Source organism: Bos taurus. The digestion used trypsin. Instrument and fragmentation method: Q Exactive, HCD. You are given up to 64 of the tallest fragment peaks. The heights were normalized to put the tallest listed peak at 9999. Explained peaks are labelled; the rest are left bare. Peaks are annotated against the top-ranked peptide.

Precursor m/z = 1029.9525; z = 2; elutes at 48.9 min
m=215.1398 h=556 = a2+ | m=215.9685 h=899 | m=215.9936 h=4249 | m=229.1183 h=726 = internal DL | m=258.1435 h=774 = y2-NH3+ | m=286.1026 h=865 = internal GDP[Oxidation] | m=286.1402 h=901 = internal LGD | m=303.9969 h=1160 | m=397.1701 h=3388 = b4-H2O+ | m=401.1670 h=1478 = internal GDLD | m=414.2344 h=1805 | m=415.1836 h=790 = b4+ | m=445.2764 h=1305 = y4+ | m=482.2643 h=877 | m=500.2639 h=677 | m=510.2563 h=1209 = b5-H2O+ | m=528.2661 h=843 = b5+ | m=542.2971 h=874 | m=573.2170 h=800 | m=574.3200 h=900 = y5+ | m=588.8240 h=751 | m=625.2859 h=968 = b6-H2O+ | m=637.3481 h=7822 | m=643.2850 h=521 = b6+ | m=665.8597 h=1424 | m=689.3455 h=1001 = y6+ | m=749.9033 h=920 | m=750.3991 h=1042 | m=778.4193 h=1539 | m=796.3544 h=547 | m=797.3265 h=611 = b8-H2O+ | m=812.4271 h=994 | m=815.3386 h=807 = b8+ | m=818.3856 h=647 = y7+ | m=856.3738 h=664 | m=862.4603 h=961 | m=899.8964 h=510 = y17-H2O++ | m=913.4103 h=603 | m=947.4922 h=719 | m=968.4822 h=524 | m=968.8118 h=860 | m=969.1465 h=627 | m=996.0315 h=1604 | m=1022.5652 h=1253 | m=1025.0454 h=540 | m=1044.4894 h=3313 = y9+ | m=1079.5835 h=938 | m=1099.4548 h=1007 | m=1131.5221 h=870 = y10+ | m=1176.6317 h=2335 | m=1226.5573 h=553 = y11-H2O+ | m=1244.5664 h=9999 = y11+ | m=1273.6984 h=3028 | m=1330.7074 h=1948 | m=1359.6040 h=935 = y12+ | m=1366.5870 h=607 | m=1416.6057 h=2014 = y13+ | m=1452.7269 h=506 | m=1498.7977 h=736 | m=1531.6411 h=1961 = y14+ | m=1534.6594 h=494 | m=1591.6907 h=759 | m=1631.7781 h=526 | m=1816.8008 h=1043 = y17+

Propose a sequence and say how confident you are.
- ELGDLDGDP[Oxidation]SPEEDEGIQK (confidence 90%)

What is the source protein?
Protein canopy homolog 3 (CNPY3, Q0P5N1), residues 252 to 270.